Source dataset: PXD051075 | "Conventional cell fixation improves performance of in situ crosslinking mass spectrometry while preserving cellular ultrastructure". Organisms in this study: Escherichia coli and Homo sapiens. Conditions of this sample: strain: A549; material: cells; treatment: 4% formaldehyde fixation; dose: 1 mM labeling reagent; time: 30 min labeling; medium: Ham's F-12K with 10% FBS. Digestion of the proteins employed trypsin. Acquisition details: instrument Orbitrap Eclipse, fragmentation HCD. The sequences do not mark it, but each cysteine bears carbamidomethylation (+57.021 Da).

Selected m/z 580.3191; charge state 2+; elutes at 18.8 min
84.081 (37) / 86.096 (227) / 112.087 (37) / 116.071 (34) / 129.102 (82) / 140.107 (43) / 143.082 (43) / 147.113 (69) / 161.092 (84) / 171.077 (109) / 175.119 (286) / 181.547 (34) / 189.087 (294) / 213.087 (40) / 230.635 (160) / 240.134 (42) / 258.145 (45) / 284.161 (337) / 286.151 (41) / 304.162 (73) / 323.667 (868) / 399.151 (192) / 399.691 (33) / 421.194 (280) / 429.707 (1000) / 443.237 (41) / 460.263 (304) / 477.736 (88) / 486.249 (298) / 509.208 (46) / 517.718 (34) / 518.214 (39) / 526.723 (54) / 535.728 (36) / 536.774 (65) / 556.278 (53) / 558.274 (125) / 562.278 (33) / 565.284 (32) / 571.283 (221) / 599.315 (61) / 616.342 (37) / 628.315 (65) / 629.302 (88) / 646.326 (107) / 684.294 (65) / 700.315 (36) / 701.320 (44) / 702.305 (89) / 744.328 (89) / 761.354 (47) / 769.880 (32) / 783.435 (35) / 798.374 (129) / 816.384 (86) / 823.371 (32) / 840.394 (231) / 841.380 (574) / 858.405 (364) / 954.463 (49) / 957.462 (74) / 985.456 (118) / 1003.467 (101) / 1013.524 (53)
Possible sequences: {"REALEK[+56.0262]TEK": "toss-up"}
Measured neutral mass: 1158.624 Da
Fragment assignments: 84.081 (Imm-K-NH3) | 86.096 (Imm-L/I) | 112.087 (Imm-R-NH3) | 129.102 (y1-H2O) | 147.113 (y1) | 258.145 (y2-H2O) | 286.151 (b2) | 599.315 (b5) | 783.435 (b6) | 1013.524 (b8)